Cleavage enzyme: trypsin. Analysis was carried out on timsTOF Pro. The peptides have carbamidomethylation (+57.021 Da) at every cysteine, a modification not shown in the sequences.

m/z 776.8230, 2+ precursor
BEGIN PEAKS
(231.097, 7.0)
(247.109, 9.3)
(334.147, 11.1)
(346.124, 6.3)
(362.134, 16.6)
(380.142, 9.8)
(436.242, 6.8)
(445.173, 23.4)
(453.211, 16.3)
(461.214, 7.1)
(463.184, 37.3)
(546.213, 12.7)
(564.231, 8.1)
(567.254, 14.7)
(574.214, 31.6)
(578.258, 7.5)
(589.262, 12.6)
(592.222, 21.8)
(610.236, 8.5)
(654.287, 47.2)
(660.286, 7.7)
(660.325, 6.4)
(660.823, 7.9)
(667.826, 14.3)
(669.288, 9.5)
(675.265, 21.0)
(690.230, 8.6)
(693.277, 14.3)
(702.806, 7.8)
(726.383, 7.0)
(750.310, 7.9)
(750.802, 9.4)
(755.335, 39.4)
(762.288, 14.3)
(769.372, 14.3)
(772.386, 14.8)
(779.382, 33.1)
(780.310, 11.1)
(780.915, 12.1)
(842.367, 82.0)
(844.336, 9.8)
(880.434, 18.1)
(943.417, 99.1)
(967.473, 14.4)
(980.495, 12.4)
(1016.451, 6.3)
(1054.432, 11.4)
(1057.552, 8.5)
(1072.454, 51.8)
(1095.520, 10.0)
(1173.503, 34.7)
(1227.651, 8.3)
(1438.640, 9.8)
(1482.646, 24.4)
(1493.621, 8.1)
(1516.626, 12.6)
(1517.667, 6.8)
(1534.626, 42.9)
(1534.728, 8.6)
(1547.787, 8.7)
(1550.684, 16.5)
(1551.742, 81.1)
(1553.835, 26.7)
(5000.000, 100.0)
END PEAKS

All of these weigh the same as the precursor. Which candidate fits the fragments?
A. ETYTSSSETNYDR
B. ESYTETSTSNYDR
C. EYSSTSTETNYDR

Option B. The matched b and y ions number 3 for A, 10 for B and 4 for C.

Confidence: firm
Assignments:
  453.21 y3 +YDR
  567.25 y4 +N
  654.29 y5 +S
  755.34 y6 +T
  842.37 y7 +S
  943.42 y8 +T
  1072.45 y9 +E
  1173.50 y10 +T
  380.14 b3 +ESY
  610.24 b5 +TE
  578.26 y10-18(2+)
  362.13 b3-18
  463.18 b4-18
  592.22 b5-18
  693.28 b6-18
  780.31 b7-18
  231.10 int TE